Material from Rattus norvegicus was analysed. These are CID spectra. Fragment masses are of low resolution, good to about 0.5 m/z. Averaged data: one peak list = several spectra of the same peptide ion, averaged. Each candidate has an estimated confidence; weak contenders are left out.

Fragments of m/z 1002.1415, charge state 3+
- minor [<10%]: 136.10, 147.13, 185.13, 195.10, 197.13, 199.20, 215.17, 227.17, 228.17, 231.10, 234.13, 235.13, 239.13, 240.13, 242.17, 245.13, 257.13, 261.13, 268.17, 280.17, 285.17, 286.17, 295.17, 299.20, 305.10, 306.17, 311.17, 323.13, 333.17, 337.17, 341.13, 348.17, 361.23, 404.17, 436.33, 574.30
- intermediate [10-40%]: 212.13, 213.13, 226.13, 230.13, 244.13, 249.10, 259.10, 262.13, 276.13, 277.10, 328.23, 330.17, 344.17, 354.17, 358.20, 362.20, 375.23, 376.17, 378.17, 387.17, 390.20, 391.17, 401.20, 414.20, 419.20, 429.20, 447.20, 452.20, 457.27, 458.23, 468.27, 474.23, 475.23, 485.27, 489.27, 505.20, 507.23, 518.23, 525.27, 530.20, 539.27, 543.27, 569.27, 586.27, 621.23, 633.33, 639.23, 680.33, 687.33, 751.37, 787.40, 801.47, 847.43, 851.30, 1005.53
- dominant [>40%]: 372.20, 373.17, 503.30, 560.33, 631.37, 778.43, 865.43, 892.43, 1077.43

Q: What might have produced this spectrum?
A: LLTM[Oxidation]EM[Oxidation]NPDYAAITQQM[Oxidation]LNFAGLQDK
Confidence in the match: almost certain, 99%

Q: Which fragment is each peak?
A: immonium Y = 136.10, y1 = 147.13, a2 = 199.20, y2-H2O = 244.13, y2 = 262.13, b3 = 328.23, y3-H2O = 372.20, y3-NH3 = 373.17, y3 = 390.20, y3 13C = 391.17, b4-H2O = 457.27, y4-H2O = 485.27, y4 = 503.30, y5-NH3 = 543.27, y5 = 560.33, b5-H2O = 586.27, y6 = 631.37, b6 = 751.37, y7 = 778.43, y15^2+ or b7-H2O = 847.43, b7 = 865.43, y8 = 892.43, y9 = 1005.53, b9 = 1077.43

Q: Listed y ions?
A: y1, y2, y3, y4, y5, y6, y7, y8 and y9.